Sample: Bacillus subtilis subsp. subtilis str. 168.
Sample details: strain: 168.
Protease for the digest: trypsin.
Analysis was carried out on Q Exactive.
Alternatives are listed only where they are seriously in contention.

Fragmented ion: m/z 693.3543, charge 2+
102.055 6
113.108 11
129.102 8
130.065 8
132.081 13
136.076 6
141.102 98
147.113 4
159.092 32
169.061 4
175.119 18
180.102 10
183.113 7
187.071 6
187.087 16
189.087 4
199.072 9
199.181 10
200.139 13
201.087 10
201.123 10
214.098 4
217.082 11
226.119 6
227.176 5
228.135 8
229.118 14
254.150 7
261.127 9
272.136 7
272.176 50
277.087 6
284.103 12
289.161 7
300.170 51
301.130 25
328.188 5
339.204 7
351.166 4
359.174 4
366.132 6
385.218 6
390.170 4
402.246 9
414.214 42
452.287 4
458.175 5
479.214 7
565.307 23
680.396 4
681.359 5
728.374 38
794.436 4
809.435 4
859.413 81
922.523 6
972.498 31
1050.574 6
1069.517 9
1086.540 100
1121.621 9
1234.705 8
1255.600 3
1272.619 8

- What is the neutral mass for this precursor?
  1384.694 Da, obtained as 2 × (m/z − 1.00728).

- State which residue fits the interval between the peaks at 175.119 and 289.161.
  That is a gap of 114.042, so it matches asparagine (N) (residue mass 114.043).

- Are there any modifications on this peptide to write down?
  No, none.

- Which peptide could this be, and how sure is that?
  IWNIMYYLNR
Match confidence: 99%

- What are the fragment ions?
  y1 at 175.119 | y2 at 289.161 | y3 at 402.246 | y4 at 565.307 | y5 at 728.374 | y6 at 859.413 | y7 at 972.498 | y8 at 1086.540 | y9 at 1272.619 | b2 at 300.170 | b3 at 414.214 | y2-NH3 at 272.136 | y3-NH3 at 385.218 | y8-NH3 at 1069.517 | y9-NH3 at 1255.600 | a2 at 272.176 | int(NI-CO) at 200.139 | int(NI) at 228.135 | int(WN) at 301.130 | int(NIM) at 359.174 | int(MYY) at 458.175 | imm(Y) at 136.076 | imm(W) at 159.092